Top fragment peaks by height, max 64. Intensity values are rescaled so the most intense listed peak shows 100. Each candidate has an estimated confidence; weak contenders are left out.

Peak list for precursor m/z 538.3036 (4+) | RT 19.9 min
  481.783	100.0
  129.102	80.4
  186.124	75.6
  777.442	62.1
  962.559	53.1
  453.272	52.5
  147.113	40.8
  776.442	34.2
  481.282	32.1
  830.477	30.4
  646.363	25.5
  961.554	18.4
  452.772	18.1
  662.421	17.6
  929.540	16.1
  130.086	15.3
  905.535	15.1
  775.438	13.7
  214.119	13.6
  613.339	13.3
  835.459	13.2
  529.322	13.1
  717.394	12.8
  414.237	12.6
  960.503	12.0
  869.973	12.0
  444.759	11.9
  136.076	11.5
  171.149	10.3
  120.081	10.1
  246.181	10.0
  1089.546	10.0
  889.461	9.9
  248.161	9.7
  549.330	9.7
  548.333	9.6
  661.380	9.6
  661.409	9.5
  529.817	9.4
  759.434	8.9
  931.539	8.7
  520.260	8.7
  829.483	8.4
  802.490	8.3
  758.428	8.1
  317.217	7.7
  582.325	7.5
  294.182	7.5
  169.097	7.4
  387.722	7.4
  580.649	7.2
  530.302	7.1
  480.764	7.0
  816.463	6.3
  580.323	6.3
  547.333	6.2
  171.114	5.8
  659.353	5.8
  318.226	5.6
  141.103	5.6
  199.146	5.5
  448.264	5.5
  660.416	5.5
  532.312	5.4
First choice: NVVVSHKALIEADIEEQKK
Est. probability: 0.99
Formula: C94H160N26O31 | Error: +5.1 ppm | Backbone bonds with an ion: 9 of 18 | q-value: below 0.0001 | Species: Cellulophaga lytica | Observed mass: 2149.185 Da | Stretches of unproven order: N1-V2, S5-I10, I14-E15, E16-K18
Annotated peaks:
y(1) +K	147.113
y(4) +EQK	532.312
y(6) 2+ +IE	387.722
y(7) +D	889.461
y(8) +A	960.503
y(9) +E	1089.546
y(15) 2+	869.973
y(15) 3+	580.323
y(16) 3+ +V	613.339
y(17) 3+ +V	646.363
b(2) +NV	214.119
y(1)-H2O	129.102
y(1)-NH3	130.086
b(5)-H2O	481.282
b(9)-NH3	931.539
a(2)	186.124
Apparently also in the isolation window: IGKDIVMAVK (2+, m/z 537.32): b(2) 171.114, y(2) 246.181, y(3) 317.217, b(4) 414.237, y(6) 660.416, y(7) 775.438

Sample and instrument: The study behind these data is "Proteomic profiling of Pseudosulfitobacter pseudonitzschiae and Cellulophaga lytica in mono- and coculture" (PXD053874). Organisms in this study: Cellulophaga lytica and Pseudosulfitobacter pseudonitzschiae. Sample details: material: cells from agar colonies; medium: RMAR agar (1.2% agar). The peptides come from proteins digested with trypsin. How were the spectra acquired? On Orbitrap Exploris 480, using HCD.